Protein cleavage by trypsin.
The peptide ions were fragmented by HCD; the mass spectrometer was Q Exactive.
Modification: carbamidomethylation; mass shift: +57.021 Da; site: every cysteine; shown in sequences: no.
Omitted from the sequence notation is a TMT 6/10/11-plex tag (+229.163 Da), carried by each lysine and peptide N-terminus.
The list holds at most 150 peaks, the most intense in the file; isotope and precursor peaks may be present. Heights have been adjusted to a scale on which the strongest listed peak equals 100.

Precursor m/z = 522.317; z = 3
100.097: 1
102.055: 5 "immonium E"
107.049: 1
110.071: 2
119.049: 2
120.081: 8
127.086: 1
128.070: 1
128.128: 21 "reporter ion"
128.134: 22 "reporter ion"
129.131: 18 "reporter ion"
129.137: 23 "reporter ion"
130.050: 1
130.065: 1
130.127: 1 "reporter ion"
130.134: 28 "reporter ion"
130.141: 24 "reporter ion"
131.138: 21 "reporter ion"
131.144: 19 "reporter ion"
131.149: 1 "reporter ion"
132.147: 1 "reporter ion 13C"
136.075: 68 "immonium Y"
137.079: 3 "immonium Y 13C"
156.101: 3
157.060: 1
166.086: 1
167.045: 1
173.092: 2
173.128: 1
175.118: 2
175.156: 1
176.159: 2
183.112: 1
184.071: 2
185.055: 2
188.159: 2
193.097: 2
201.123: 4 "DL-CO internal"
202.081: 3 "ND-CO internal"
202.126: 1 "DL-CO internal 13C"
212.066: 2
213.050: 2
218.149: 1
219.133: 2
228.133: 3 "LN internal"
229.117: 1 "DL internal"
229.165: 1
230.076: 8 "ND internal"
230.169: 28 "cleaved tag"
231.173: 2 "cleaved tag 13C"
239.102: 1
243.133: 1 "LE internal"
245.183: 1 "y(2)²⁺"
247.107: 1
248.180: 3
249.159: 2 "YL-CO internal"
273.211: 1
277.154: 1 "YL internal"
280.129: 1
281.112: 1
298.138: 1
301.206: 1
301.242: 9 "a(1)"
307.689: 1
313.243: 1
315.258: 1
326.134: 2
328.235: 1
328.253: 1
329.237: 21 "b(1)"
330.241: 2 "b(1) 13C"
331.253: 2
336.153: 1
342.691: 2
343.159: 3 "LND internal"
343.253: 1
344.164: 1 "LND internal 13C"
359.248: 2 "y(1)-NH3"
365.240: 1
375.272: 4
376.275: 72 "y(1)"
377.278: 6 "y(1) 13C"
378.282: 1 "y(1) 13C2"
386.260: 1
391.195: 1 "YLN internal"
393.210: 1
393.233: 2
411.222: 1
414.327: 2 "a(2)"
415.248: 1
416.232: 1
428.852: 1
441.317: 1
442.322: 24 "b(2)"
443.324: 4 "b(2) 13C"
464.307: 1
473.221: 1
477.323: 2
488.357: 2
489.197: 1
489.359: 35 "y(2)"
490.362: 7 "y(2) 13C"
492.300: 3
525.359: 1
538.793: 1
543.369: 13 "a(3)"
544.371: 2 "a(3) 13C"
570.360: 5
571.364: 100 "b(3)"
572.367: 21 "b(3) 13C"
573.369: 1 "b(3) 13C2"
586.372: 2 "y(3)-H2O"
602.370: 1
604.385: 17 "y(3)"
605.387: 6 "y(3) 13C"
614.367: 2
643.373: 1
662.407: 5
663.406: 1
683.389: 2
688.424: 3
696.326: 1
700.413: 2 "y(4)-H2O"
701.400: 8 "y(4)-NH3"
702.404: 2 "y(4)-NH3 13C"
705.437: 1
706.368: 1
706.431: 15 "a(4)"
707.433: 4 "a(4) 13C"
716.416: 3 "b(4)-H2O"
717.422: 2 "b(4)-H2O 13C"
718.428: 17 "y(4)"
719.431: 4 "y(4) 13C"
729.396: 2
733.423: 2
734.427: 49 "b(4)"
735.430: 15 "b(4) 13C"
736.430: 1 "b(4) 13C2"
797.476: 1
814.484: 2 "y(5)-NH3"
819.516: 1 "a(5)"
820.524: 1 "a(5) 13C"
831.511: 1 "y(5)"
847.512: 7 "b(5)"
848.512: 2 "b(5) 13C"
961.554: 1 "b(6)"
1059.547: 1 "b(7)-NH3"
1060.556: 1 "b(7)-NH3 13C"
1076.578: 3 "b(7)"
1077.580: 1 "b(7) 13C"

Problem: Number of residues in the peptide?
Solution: The peptide is 9 residues long.

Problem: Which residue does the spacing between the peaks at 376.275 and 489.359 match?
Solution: The peaks are 113.084 apart, matching leucine or isoleucine (L/I) with residue mass 113.084.

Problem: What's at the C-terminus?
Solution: K, that is, lysine.

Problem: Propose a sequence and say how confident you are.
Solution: {"VLEYLNDLK": "secure"}

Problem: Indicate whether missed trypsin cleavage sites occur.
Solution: No site was missed.

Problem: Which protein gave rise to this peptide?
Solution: Multiple inositol polyphosphate phosphatase 1 (MINPP1, Q9UNW1), residues 312 to 320.

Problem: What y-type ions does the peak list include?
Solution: y1, y2, y3, y4 and y5.

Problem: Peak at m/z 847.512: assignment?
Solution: m/z 847.512 corresponds to b(5), i.e. the first 5 residues (VLEYL), charge 1+.